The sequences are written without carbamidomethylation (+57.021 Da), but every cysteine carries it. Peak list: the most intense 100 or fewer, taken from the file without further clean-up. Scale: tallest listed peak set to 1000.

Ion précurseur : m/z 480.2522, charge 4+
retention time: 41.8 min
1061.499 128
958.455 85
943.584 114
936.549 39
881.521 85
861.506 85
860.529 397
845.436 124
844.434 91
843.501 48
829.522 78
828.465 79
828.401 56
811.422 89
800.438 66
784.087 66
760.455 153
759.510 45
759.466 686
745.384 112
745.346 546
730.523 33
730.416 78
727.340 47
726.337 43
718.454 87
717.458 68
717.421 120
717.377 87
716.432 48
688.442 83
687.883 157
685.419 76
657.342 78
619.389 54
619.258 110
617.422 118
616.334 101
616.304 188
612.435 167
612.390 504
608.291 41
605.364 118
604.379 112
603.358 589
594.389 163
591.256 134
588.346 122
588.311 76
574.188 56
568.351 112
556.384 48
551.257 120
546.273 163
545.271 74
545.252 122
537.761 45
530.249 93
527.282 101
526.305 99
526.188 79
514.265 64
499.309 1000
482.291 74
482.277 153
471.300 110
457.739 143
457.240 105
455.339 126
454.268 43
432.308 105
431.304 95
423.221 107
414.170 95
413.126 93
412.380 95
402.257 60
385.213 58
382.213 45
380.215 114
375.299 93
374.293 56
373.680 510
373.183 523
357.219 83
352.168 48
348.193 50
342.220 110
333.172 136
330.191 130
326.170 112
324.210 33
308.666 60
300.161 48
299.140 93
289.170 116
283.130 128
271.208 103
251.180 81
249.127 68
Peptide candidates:
1. HGHNVAEVMNLIGDVKGK, probability 90%
Modified residues: none; Molecular formula: C82H136N26O25S; Precursor mass error: -4.9 ppm; Backbone bonds with an ion: 8 of 17; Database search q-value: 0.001; Observed mass: 1916.980 Da
Annotation: 373.183 -> b7 2+ | 431.304 -> y4 | 545.252 -> b5 | 603.358 -> y6 | 616.304 -> b6 | 716.432 -> y7 | 727.340 -> b7-H2O | 745.346 -> b7 | 829.522 -> y8 | 943.584 -> y9

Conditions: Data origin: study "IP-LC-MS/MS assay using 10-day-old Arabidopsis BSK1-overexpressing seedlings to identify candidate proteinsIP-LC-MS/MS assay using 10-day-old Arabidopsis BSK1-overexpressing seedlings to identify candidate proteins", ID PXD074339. The sample was obtained from Arabidopsis thaliana. Recorded for this sample: material: seedlings; time: 10 days; extract: anti-GFP immunoprecipitation. Enzyme used for proteolysis: trypsin. Fragmentation by CID; spectra measured on timsTOF Pro.